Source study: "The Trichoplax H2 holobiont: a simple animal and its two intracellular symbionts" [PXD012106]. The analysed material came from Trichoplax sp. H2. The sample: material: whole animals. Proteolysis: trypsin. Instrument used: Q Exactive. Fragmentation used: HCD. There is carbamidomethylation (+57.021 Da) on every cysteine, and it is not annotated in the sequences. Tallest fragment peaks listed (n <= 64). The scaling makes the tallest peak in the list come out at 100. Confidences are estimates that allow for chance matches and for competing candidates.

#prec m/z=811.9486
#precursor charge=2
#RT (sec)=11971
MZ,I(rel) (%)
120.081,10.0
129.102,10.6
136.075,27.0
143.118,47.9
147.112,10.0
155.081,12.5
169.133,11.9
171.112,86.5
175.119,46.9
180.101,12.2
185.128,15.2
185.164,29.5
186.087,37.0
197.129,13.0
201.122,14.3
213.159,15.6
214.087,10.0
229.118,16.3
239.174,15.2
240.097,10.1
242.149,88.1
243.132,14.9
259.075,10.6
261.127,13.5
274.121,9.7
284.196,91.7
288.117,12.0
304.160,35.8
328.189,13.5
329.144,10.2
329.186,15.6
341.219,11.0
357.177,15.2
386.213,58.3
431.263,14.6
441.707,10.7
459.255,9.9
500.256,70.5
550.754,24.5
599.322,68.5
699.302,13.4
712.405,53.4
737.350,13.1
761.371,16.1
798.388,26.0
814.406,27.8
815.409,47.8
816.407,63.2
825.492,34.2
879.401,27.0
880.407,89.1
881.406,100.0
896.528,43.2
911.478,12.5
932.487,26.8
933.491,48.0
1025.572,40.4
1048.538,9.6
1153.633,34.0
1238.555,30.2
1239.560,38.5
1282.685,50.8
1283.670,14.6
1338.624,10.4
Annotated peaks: 175.119 = y1+, 242.149 = b3+, 329.144 = int. QEA, 341.219 = b4+, 357.177 = int. VEQ, 386.213 = y3+, 500.256 = y4+, 599.322 = y5+, 712.405 = y6+, 798.388 = b8+, 825.492 = y7+, 896.528 = y8+, 911.478 = b9+, 1025.572 = y9+, 1153.633 = y10+, 1282.685 = y11+
Putative peptide: AGIVEQEALIVNPNR
Certainty: 0.99
Modified residues: none
Formula: C70H119N21O23
Precursor error: +2.4 ppm
Share of listed intensity explained: 35%
Backbone bonds with an ion: 11 of 14
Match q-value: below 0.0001
Order taken from the database: A1-I3, P13-N14